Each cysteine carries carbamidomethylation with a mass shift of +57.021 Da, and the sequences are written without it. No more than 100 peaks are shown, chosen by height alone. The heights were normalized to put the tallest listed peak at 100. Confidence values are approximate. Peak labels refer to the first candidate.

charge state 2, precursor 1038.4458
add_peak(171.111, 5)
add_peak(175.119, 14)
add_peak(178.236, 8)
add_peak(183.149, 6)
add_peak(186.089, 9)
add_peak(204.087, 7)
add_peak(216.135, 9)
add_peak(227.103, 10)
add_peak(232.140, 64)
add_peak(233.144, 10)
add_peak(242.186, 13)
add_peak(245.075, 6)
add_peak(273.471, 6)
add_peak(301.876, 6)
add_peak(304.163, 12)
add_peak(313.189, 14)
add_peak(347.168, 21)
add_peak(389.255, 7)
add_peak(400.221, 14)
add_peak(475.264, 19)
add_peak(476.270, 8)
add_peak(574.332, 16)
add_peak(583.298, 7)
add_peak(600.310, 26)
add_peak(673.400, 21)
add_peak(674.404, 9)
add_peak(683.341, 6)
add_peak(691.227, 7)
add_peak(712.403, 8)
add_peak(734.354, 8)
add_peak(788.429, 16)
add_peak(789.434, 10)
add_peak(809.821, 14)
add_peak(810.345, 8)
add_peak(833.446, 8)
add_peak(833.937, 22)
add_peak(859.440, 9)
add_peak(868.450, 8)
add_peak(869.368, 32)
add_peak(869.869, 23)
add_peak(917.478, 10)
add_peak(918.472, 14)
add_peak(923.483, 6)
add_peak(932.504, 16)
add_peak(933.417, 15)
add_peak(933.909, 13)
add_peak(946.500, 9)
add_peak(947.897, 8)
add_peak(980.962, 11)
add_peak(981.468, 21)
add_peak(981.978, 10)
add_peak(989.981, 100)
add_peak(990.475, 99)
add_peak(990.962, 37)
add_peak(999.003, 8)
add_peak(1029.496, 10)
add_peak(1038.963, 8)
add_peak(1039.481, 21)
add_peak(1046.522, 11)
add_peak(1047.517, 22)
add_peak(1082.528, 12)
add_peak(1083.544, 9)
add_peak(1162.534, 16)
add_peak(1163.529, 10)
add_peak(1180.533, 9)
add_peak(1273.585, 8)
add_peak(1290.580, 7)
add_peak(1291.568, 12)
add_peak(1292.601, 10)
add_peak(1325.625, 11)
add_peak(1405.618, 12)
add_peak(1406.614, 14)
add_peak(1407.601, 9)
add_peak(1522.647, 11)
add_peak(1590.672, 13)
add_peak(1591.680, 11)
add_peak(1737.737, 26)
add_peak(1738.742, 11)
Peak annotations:
m/z 175.119: y1 +R
m/z 232.140: y2 +G
m/z 347.168: y3 +D
m/z 475.264: y4 +K
m/z 574.332: y5 +V
m/z 673.400: y6 +V
m/z 788.429: y7 +D
m/z 917.478: y8 +E
m/z 1046.522: y9 +E
m/z 1290.580: y11 +ED
m/z 1405.618: y12 +D
m/z 242.186: b2 +LK
m/z 389.255: b3 +F
m/z 1029.496: y9-NH3
m/z 400.221: internal VKDG
m/z 233.144: y2 iso1
m/z 476.270: y4 iso1
m/z 674.404: y6 iso1
m/z 789.434: y7 iso1
m/z 1406.614: y12 iso1
Best candidate: LKFS[+79.9663]DDEDEEDVVKDGR [high, 99%]
PTMs: phosphorylation on S4; Chemical formula: C83H131N22O38P; Explained intensity: 26%; Backbone bonds with an ion: 13 of 16; Source protein: Protein PRRC2B (Prrc2b, Q7TPM1); Position in protein: 384-400; Species: Mus musculus; Observed mass: 2074.877 Da

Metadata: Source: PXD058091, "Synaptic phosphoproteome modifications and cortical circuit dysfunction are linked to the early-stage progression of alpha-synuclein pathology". Taxonomy: Mus musculus. Peptides were produced with trypsin as the protease. The spectra come from Orbitrap Fusion Lumos, and fragmentation was by HCD.